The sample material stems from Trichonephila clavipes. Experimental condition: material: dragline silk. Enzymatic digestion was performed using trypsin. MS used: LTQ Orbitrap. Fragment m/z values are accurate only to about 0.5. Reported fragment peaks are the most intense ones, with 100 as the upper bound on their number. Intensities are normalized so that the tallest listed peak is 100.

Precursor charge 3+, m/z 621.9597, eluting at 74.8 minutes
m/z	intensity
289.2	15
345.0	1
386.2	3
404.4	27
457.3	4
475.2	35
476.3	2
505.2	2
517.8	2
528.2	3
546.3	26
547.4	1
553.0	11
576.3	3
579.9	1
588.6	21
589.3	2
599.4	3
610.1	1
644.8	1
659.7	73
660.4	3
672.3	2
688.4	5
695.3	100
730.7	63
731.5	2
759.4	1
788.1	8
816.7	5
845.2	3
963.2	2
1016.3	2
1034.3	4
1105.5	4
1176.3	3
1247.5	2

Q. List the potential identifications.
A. GGYGGLGAGSDAAAAAAAADGGR
Reliability: 90%

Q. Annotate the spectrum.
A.
289.2	y3
386.2	y4-18
404.4	y4
457.3	y5-18
475.2	y5
476.3	y5 isotope
505.2	b6
528.2	y6-18
546.3	y6
547.4	y6 isotope
553.0	b14(2+)
599.4	y7-18
659.7	b17(2+)
672.3	b9-18
688.4	y8
695.3	b18(2+)
730.7	b19(2+)
816.7	b21(2+)
1034.3	b13
1105.5	b14
1176.3	b15

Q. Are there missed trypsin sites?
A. None.